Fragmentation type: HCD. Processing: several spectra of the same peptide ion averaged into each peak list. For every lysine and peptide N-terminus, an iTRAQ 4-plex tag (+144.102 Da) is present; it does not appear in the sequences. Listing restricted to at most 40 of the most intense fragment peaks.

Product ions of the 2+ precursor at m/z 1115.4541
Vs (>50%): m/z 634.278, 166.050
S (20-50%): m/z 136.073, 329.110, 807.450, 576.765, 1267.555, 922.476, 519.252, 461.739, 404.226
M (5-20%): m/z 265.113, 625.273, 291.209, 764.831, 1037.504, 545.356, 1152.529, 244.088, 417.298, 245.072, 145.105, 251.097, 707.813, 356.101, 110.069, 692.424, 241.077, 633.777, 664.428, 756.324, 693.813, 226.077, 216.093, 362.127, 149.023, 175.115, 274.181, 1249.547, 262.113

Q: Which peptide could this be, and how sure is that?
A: KQFDDDDDFNEEDYM[+15.9949]
Est. probability: 99%

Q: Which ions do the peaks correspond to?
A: imm(Y) at 136.073, whole tag at 145.105, y1 at 166.050, internal NE-28 at 216.093, internal NE-18 at 226.077, internal NE at 244.088, internal ED at 245.072, internal FN at 262.113, y2-64 at 265.113, y2 at 329.110, b1 at 417.298, b2 at 545.356, b7(2+) at 576.765, b8-18(2+) at 625.273, b8(2+) at 634.278, a3 at 664.428, b3 at 692.424, b9(2+) at 707.813, b10-17(2+) at 756.324, b10(2+) at 764.831, b4 at 807.450, b5 at 922.476, b6 at 1037.504, b7 at 1152.529, b8-18 at 1249.547, b8 at 1267.555

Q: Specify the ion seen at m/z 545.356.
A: Ion b2 is the peak at m/z 545.356: the first 2 residues (KQ), charge 1+.

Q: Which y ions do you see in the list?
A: y1 and y2.

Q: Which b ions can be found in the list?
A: b1, b2, b3, b4, b5, b6, b7, b8, b9 and b10.